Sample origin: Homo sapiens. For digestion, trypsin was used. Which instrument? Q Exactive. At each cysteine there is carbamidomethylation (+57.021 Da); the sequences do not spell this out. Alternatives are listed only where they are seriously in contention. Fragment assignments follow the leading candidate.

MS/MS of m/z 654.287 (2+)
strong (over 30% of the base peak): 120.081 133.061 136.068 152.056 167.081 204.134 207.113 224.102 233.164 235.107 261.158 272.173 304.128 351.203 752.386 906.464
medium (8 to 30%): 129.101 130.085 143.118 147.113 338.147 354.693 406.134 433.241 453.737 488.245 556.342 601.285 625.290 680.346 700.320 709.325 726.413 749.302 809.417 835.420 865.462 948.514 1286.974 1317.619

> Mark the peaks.
120.08 → imm. F
906.46 → y9
752.39 → y7
233.16 → int(LF-CO)
204.13 → y2
351.20 → y3
261.16 → int(LF)
207.11 → a2
304.13 → b3-H3PO4
235.11 → b2
809.42 → y8
453.74 → y9(2+)
129.10 → y1-H2O
488.25 → y10-H3PO4(2+)
130.09 → y1-NH3
147.11 → y1

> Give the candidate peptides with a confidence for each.
SFS[Phospho]PGNSSLFGK [high, 99%]

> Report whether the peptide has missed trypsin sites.
No missed cleavages.

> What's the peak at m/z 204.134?
The peak at m/z 204.134 is assigned to y2, which represents the last 2 residues (GK), charge 1+.